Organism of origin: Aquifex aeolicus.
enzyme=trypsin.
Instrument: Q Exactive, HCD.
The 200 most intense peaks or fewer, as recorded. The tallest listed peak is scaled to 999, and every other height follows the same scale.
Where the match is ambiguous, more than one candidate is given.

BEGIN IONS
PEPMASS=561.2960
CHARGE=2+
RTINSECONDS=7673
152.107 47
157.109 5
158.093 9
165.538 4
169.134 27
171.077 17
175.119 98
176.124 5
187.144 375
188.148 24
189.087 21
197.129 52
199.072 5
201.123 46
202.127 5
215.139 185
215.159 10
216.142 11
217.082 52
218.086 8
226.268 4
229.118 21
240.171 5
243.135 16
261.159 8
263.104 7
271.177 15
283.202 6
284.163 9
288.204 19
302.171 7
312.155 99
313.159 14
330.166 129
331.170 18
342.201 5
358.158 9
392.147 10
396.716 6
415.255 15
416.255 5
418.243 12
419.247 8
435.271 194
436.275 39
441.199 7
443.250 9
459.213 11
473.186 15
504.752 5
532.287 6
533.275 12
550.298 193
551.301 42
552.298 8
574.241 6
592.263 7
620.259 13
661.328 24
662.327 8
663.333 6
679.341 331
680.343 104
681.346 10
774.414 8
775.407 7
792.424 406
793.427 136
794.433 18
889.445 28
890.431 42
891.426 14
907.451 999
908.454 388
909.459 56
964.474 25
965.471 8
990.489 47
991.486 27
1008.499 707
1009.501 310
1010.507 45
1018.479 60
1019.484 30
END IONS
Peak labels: 157.109 = y1-H2O, 158.093 = y1-NH3, 175.119 = y1, 176.124 = y1 isotope, 187.144 = a2, 188.148 = a2 isotope, 189.087 = internal TD-CO, 197.129 = b2-H2O, 199.072 = internal TD-H2O, 201.123 = internal DL-CO, 202.127 = internal DL-CO isotope, 215.139 = b2, 216.142 = b2 isotope, 217.082 = internal TD, 218.086 = internal TD isotope, 229.118 = internal DL, 243.135 = internal LE, 261.159 = internal FL, 263.104 = internal DF, 271.177 = y2-NH3, 288.204 = y2, 302.171 = a3, 312.155 = b3-H2O, 313.159 = b3-H2O isotope, 330.166 = b3, 331.170 = b3 isotope, 358.158 = internal DLE, 392.147 = internal EDF, 396.716 = y6++, 415.255 = a4, 416.255 = a4 isotope, 418.243 = y3-NH3, 435.271 = y3, 436.275 = y3 isotope, 443.250 = b4, 473.186 = internal DLED, 504.752 = y8++, 532.287 = y4-H2O, 533.275 = y4-NH3, 550.298 = y4, 551.301 = y4 isotope, 661.328 = y5-H2O, 662.327 = y5-H2O isotope, 663.333 = y5-H2O 2nd isotope, 679.341 = y5, 680.343 = y5 isotope, 681.346 = y5 2nd isotope, 774.414 = y6-H2O, 792.424 = y6, 793.427 = y6 isotope, 794.433 = y6 2nd isotope, 889.445 = y7-H2O, 890.431 = y7-NH3, 891.426 = y7-NH3 isotope, 907.451 = y7, 908.454 = y7 isotope, 909.459 = y7 2nd isotope, 990.489 = y8-H2O, 991.486 = y8-H2O isotope, 1008.499 = y8, 1009.501 = y8 isotope, 1010.507 = y8 2nd isotope
Best candidate: ITDLEDFLR, almost certain
Calculated mass: 1120.5764 Da; Precursor mass error: +0.9 ppm; Bonds covered: 8 of 8; Taxon: Aquifex aeolicus; Neutral mass: 1120.577 Da; Order not shown by the fragments: none